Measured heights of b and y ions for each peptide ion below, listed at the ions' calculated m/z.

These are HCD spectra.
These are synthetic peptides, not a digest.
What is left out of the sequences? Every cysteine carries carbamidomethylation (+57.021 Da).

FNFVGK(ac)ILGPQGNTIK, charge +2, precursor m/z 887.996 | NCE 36
mz 147.113 intens 500 <y1>
mz 260.197 intens 400 <y2>
mz 262.119 intens 10000 <b2>
mz 361.245 intens 500 <y3>
mz 409.187 intens 3601 <b3>
mz 475.287 intens 500 <y4>
mz 508.255 intens 300 <b4>
mz 532.309 intens 1400 <y5>
mz 565.277 intens 100 <b5>
mz 660.367 intens 300 <y6>
mz 735.382 intens 400 <b6>
mz 757.420 intens 2300 <y7>
mz 814.442 intens 5000 <y8>
mz 848.466 intens 100 <b7>
mz 927.526 intens 3101 <y9>
mz 1040.610 intens 1300 <y10>
mz 1210.715 intens 300 <y11>
mz 1267.737 intens 1300 <y12>
mz 1366.805 intens 300 <y13>

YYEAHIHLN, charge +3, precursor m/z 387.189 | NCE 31
mz 133.061 intens 10000 <y1>
mz 246.145 intens 3799 <y2>
mz 317.177 intens 2800 <y5++>
mz 327.134 intens 800 <b2>
mz 352.696 intens 3201 <y6++>
mz 383.204 intens 7598 <y3>
mz 417.217 intens 1000 <y7++>
mz 456.177 intens 400 <b3>
mz 496.288 intens 3000 <y4>
mz 498.749 intens 1899 <y8++>
mz 633.347 intens 2300 <y5>
mz 664.273 intens 1100 <b5>
mz 704.384 intens 4500 <y6>
mz 777.357 intens 600 <b6>
mz 833.426 intens 2100 <y7>

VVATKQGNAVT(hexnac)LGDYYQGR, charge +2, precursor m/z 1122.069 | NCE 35
mz 175.119 intens 900 <y1>
mz 199.144 intens 5801 <b2>
mz 232.140 intens 1500 <y2>
mz 270.181 intens 3601 <b3>
mz 360.199 intens 1200 <y3>
mz 371.229 intens 2100 <b4>
mz 499.324 intens 400 <b5>
mz 523.262 intens 1400 <y4>
mz 627.382 intens 2900 <b6>
mz 684.404 intens 600 <b7>
mz 686.326 intens 10000 <y5>
mz 798.447 intens 300 <b8>
mz 801.353 intens 800 <y6>
mz 858.374 intens 4900 <y7>
mz 869.484 intens 500 <b9>
mz 968.552 intens 200 <b10>
mz 971.458 intens 3101 <y8>
mz 1275.585 intens 800 <y9>
mz 1374.654 intens 600 <y10>
mz 1445.691 intens 200 <y11>
mz 1616.755 intens 600 <y13>
mz 1744.814 intens 200 <y14>

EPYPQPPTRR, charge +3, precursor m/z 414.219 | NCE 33
mz 175.119 intens 1801 <y1>
mz 265.164 intens 800 <y4++>
mz 313.690 intens 7900 <y5++>
mz 377.720 intens 1100 <y6++>
mz 426.246 intens 10000 <y7++>
mz 507.778 intens 4099 <y8++>
mz 529.320 intens 900 <y4>
mz 556.304 intens 100 <y9++>
mz 626.373 intens 3101 <y5>
mz 754.432 intens 200 <y6>